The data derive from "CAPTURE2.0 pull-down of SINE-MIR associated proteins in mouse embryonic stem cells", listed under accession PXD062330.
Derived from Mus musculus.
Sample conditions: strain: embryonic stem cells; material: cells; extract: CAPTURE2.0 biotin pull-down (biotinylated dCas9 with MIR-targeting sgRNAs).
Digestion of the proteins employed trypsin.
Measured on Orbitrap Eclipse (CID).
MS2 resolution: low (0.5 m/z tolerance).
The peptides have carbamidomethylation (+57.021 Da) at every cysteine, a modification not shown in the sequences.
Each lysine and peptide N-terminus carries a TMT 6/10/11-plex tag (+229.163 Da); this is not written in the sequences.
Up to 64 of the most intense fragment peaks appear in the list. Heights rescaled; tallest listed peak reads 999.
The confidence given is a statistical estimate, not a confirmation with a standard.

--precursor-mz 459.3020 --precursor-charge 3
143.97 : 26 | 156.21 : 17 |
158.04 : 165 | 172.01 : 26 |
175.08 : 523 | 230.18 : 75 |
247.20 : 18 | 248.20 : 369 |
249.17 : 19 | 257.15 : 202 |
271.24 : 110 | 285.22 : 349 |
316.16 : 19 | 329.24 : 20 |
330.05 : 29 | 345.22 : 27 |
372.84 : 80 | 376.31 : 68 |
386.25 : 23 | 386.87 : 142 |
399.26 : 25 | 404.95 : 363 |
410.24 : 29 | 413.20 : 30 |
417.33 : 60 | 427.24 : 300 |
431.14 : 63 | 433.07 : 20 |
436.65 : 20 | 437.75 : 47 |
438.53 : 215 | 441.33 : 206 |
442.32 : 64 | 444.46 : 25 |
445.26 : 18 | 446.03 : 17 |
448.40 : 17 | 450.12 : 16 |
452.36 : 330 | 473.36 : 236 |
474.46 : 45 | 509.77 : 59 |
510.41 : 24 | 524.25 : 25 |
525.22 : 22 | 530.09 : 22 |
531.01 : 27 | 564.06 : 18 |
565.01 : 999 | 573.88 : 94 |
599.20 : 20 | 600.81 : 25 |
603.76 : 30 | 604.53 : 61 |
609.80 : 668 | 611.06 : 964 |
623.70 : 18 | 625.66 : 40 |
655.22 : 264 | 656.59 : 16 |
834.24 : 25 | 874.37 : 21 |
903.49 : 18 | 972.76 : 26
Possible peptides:
#1 RRLFTPK (prob. 0.90)
Modified residues: only the fixed ones
Share of listed intensity explained: 13%
Precursor neutral mass: 1374.884 Da
Order not shown by the fragments: R2-L3, F4-T5
Annotation:
mz,ion
376.31,y1
386.25,b1
452.36,b5²⁺
473.36,y2
474.46,y2 M+1
524.25,b2-H2O
655.22,b3
903.49,b5